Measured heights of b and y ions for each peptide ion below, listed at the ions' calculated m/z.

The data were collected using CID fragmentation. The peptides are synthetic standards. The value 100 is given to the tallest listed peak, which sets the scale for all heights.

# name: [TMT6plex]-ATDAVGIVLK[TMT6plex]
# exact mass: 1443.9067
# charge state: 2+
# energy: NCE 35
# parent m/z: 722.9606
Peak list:
pic 301.207 / 9.00 b1+
pic 376.276 / 31.01 y1+
pic 402.255 / 6.00 b2+
pic 489.360 / 35.01 y2+
pic 517.282 / 100.00 b3+
pic 588.319 / 68.02 b4+
pic 687.387 / 38.99 b5+
pic 701.512 / 14.00 y4+
pic 744.409 / 26.00 b6+
pic 758.534 / 56.01 y5+
pic 857.602 / 52.98 y6+
pic 928.639 / 81.98 y7+
pic 956.561 / 29.00 b8+
pic 1043.666 / 8.00 y8+
pic 1069.646 / 17.00 b9+
pic 1144.714 / 14.00 y9+

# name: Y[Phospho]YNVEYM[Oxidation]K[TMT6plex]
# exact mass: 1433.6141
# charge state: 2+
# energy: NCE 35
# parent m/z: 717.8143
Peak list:
pic 376.276 / 30.00 y1+
pic 407.100 / 6.00 b2+
pic 408.212 / 2.00 y4++
pic 457.746 / 2.00 y5++
pic 514.768 / 10.00 y6++
pic 521.143 / 5.00 b3+
pic 523.311 / 21.00 y2+
pic 620.212 / 37.99 b4+
pic 686.374 / 100.00 y3+
pic 749.254 / 18.99 b5+
pic 815.417 / 50.00 y4+
pic 912.318 / 9.00 b6+
pic 914.485 / 11.00 y5+
pic 1028.528 / 5.00 y6+
pic 1059.353 / 11.00 b7+

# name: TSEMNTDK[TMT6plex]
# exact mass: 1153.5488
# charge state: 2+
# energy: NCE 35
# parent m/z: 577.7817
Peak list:
pic 189.087 / 4.00 b2+
pic 318.130 / 29.00 b3+
pic 376.276 / 58.01 y1+
pic 419.221 / 10.00 y5++
pic 449.170 / 34.01 b4+
pic 483.742 / 37.99 y6++
pic 491.303 / 100.00 y2+
pic 527.258 / 14.00 y7++
pic 563.213 / 31.01 b5+
pic 592.350 / 79.00 y3+
pic 664.261 / 18.99 b6+
pic 706.393 / 79.00 y4+
pic 779.288 / 23.00 b7+
pic 837.434 / 49.00 y5+
pic 966.476 / 4.00 y6+

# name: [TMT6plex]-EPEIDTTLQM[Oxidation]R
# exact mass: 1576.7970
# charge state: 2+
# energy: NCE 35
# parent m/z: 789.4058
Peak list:
pic 359.213 / 100.00 b1+
pic 585.308 / 20.00 b3+
pic 765.392 / 60.01 y6+
pic 813.419 / 100.00 b5+
pic 1219.599 / 60.01 y10+

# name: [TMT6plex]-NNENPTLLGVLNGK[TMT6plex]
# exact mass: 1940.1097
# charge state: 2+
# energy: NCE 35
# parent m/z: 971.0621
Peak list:
pic 344.213 / 12.63 b1+
pic 376.276 / 23.16 y1+
pic 433.297 / 16.85 y2+
pic 458.256 / 12.63 b2+
pic 547.340 / 28.42 y3+
pic 587.299 / 49.46 b3+
pic 660.424 / 44.21 y4+
pic 677.916 / 2.11 y11++
pic 701.342 / 88.43 b4+
pic 742.438 / 2.11 y12++
pic 759.493 / 15.78 y5+
pic 798.394 / 47.36 b5+
pic 799.459 / 12.63 y13++
pic 816.514 / 100.00 y6+
pic 899.442 / 21.06 b6+
pic 929.598 / 69.48 y7+
pic 1012.526 / 36.84 b7+
pic 1042.682 / 20.00 y8+
pic 1125.610 / 64.21 b8+
pic 1143.730 / 11.58 y9+
pic 1182.632 / 18.95 b9+
pic 1240.783 / 85.25 y10+
pic 1281.700 / 31.57 b10+
pic 1354.826 / 32.64 y11+
pic 1394.784 / 14.73 b11+
pic 1483.868 / 5.26 y12+
pic 1508.827 / 9.47 b12+
pic 1565.849 / 12.63 b13+
pic 1597.911 / 7.37 y13+

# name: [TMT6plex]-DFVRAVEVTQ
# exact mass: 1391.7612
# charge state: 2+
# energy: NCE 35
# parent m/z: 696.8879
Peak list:
pic 248.124 / 11.00 y2+
pic 345.197 / 26.00 b1+
pic 347.193 / 1.00 y3+
pic 401.725 / 13.00 y7++
pic 409.740 / 6.00 b5++
pic 451.259 / 4.00 y8++
pic 459.274 / 12.00 b6++
pic 476.235 / 1.00 y4+
pic 492.266 / 9.00 b2+
pic 523.795 / 100.00 b7++
pic 524.793 / 2.00 y9++
pic 573.329 / 23.00 b8++
pic 575.304 / 2.00 y5+
pic 591.334 / 11.00 b3+
pic 623.853 / 40.99 b9++
pic 646.341 / 3.00 y6+
pic 747.435 / 5.00 b4+
pic 802.442 / 14.00 y7+
pic 818.472 / 3.00 b5+
pic 901.510 / 13.00 y8+
pic 917.541 / 8.00 b6+
pic 1046.583 / 21.00 b7+
pic 1048.579 / 27.00 y9+
pic 1145.652 / 18.01 b8+
pic 1246.699 / 9.00 b9+